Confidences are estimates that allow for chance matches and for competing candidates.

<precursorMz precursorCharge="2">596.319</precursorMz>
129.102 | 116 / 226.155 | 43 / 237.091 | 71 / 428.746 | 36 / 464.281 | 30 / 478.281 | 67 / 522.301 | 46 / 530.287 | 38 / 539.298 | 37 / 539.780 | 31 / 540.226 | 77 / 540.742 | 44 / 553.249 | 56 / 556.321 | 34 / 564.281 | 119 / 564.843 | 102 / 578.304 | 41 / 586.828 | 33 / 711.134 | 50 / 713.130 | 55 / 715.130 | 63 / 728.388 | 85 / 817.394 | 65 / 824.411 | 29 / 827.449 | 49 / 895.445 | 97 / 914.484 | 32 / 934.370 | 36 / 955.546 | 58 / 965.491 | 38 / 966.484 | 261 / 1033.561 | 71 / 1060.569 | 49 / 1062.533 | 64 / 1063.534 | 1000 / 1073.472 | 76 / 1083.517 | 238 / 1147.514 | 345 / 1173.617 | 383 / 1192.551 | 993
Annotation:
b2	226.155
y2	237.091
b8(2+)	428.746
b9(2+)	478.281
y7	824.411
y8	895.445
b9	955.546
y9	966.484
y10	1063.534
Best hit: KPAANRAFVSM 99%
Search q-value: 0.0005
Protein's organism: Homo sapiens
Precursor neutral mass: 1190.623 Da
Stretches of unproven order: N5-F8, S10-M11

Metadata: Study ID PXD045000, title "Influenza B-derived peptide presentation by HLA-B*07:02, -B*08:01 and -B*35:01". This one is from Homo sapiens. Sample conditions: strain: C1R.B*07:02; material: B-lymphoblastoid cells; genotype: transfected with HLA-B*07:02; treatment: uninfected; extract: HLA class I peptides immunopurified with W6/32 antibody; fraction: pool 5. The spectra come from peptides that were not subjected to protease digestion. Instrument | Q Exactive.